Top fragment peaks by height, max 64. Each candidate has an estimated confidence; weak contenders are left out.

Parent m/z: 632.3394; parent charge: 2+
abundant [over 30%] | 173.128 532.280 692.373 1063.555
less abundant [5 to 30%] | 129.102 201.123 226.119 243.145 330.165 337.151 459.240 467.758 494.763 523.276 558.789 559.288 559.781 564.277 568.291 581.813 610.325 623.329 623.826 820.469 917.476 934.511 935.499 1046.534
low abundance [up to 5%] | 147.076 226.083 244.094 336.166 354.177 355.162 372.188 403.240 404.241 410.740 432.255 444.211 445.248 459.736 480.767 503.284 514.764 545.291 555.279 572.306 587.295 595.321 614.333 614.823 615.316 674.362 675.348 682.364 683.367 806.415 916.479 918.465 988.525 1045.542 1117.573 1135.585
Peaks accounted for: 432.255 = y3 +REK | 595.321 = y4 +Y | 692.373 = y5 +P | 820.469 = y6 +K | 410.740 = y6 2+ | 934.511 = y7 +N | 467.758 = y7 2+ | 1063.555 = y8 +E | 532.280 = y8 2+ | 581.813 = y9 2+ +V | 201.123 = b2 +TV | 330.165 = b3 +E | 444.211 = b4 +N | 572.306 = b5 +K | 988.525 = b8 +PYR | 494.763 = b8 2+ | 1117.573 = b9 +E | 559.288 = b9 2+ | 129.102 = y1-H2O | 674.362 = y5-H2O | 675.348 = y5-NH3 | 917.476 = y7-NH3 | 459.240 = y7-NH3 2+ | 1045.542 = y8-H2O | 1046.534 = y8-NH3 | 523.276 = y8-H2O 2+ | 555.279 = b5-NH3 | 173.128 = a2 | 623.329 = precursor-H2O 2+ | 623.826 = precursor-NH3 2+ | 226.083 = int EN-H2O | 243.145 = int NK | 244.094 = int EN | 354.177 = int ENK-H2O | 372.188 = int ENK
Peptide: TVENKPYREK [99%]
Modified residues: none; Formula: C55H90N16O18; Precursor mass error: +1.9 ppm; Intensity explained: 78%; Bond coverage: 9 of 9; From protein: beta-N-acetylhexosaminidase (Amuc_1032, B2UQX3); Location: 486-495; Species: Akkermansia muciniphila; Order taken from the database: none

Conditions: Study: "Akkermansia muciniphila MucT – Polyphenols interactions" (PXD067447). The sample is from Akkermansia muciniphila ATCC BAA-835. Recorded for this sample: strain: MucT (ATCC BAA-835); material: cells; medium: basal medium; treatment: vehicle control; time: 12 h. The peptides result from digestion with trypsin. The peptide ions were fragmented by HCD; the mass spectrometer was Orbitrap Exploris 480.